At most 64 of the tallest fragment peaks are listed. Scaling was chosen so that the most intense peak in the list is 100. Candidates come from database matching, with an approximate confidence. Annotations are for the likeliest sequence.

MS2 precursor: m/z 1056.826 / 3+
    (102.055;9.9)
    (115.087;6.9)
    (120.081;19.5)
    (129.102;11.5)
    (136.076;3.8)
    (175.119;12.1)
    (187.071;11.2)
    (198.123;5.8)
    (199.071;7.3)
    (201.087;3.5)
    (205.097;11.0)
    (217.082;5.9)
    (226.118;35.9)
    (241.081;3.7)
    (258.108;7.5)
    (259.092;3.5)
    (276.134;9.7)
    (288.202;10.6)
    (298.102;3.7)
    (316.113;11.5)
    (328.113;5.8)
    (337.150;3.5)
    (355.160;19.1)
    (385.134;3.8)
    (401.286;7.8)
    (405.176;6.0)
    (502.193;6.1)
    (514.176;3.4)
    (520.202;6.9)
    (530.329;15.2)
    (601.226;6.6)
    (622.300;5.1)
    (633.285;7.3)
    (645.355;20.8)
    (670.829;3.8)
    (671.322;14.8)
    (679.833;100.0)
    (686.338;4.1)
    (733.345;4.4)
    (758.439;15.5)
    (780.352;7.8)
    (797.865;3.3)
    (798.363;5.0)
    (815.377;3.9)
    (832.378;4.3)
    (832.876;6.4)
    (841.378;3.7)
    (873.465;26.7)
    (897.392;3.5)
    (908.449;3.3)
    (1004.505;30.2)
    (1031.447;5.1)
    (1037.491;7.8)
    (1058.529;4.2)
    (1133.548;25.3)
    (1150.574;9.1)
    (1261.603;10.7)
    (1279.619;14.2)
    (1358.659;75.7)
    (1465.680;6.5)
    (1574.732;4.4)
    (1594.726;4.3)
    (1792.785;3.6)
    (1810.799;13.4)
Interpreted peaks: 175.119 y(1) +R | 288.202 y(2) +L | 401.286 y(3) +I | 530.329 y(4) +E | 645.355 y(5) +D | 758.439 y(6) +I | 873.465 y(7) +D | 1004.505 y(8) +M | 1133.548 y(9) +E | 1261.603 y(10) +Q | 1358.659 y(11) +P | 679.833 y(11) 2+ | 1574.732 y(13) +SE | 205.097 b(2) +FG | 276.134 b(3) +A | 405.176 b(4) +E | 520.202 b(5) +D | 633.285 b(6) +L | 780.352 b(7) +F | 908.449 b(8) +K | 1037.491 b(9) +E | 1150.574 b(10) +L | 1279.619 b(11) +E | 1465.680 b(13) +GE | 733.345 b(13) 2+ | 1594.726 b(14) +E | 797.865 b(14) 2+ | 841.378 b(15) 2+ +S | 1810.799 b(16) +E | 622.300 y(10)-H2O 2+ | 670.829 y(11)-H2O 2+ | 671.322 y(11)-NH3 2+ | 502.193 b(5)-H2O | 832.378 b(15)-H2O 2+ | 1792.785 b(16)-H2O | 897.392 b(16)-NH3 2+ | 187.071 internal EG | 198.123 internal PQ-CO | 199.071 internal ES-H2O | 201.087 internal AE | 217.082 internal ES | 226.118 internal PQ | 241.081 internal EE-H2O | 258.108 internal QE | 259.092 internal EE | 298.102 internal AED-H2O | 316.113 internal AED | 337.150 internal EPQ-H2O | 355.160 internal EPQ | 601.226 internal PQEMD | 102.055 immonium E | 120.081 immonium F | 798.363 b(14) 2+ isotope | 832.876 b(15)-H2O 2+ isotope
Suggested sequence: FGAEDLFKELEGEESEPQEMDIDEILR
P(correct): 0.99
Other candidates: nothing close
Mods: none | Chemical formula: C137H210N32O52S | Monoisotopic mass: 3167.4493 Da | Matched intensity: 93% | Bonds covered: 24 of 26 | Protein match: Chromodomain-helicase-DNA-binding protein 2 (CHD2, O14647) | Neutral mass: 3167.456 Da

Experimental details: The sample was prepared from Homo sapiens. Recorded for this sample: method: strong cation exchange fractionation; extract: strong cation exchange peptide fraction; fraction: SCX fraction 5. Digestion: trypsin. Fragmentation by HCD.